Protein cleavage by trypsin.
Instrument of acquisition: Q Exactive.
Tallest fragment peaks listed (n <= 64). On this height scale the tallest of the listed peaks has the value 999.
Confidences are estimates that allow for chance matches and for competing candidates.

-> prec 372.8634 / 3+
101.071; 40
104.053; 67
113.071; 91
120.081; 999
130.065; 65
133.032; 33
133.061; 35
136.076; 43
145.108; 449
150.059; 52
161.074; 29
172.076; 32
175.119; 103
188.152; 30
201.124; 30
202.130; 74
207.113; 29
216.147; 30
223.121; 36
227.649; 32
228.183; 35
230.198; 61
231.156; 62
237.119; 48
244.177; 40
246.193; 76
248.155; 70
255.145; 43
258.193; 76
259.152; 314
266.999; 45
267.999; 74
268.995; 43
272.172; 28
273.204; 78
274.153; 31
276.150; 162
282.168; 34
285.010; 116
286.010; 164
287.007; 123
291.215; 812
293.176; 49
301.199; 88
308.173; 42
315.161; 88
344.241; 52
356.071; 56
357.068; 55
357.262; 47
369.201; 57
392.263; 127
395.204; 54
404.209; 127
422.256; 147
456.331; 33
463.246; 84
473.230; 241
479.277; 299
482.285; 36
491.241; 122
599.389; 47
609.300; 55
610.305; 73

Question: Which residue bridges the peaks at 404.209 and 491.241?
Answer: The step is 87.032; serine (S) has residue mass 87.032 and matches it.

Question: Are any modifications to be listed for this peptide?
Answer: Yes; an iTRAQ 4-plex tag on the N-terminus and an iTRAQ 4-plex tag on K7.

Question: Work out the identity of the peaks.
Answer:
291.215	y1
422.256	y2
479.277	y3
276.150	b1
404.209	b2
491.241	b3
273.204	y1-H2O
473.230	b3-H2O
248.155	a1
463.246	a3
101.071	imm Q
104.053	imm M
120.081	imm F
145.108	whole tag

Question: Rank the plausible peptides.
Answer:
- (itraq4)-MQSFGMK(itraq4) - 98%

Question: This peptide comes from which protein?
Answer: D-3-phosphoglycerate dehydrogenase (Phgdh, Q61753), residues 164 to 170 (other genes whose proteins hold it: 1).